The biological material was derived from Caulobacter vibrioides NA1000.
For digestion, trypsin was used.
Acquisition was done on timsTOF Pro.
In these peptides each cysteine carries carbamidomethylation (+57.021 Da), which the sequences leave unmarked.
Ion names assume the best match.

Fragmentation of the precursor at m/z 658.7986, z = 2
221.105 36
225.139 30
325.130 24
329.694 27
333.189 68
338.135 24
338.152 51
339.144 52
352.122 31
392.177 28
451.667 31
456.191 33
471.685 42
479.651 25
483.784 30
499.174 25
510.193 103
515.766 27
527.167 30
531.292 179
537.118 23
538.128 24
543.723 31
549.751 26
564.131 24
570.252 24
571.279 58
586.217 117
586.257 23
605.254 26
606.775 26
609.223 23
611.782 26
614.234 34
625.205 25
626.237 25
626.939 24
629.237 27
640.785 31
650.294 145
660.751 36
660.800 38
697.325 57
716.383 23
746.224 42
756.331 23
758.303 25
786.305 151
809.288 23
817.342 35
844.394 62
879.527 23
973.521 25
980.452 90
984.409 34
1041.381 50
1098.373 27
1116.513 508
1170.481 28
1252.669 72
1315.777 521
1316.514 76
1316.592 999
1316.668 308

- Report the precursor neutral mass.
  1315.583 Da [(m/z − 1.00728) × 2].

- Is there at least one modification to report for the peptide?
  Negative.

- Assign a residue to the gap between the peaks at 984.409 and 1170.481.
  A difference of 186.072 is observed; it matches tryptophan (W), residue mass 186.079.

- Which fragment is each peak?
  y2 +WK (333.189), y4 +PT (531.292), y9 (1116.513), b5 (510.193), b7 +FE (786.305), b9 +PT (984.409), b10 +W (1170.481), y9-H2O^2 (549.751), prec-NH3^2 (650.294), prec (1316.592)

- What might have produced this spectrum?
  AEHGDFEPTWK - almost certain

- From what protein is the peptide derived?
  Amidophosphoribosyltransferase family protein (CCNA_00873, A0A0H3C5S9), residues 3 to 13.

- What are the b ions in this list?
  b5, b7, b9 and b10.

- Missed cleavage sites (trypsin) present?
  None.

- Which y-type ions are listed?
  y2, y4 and y9.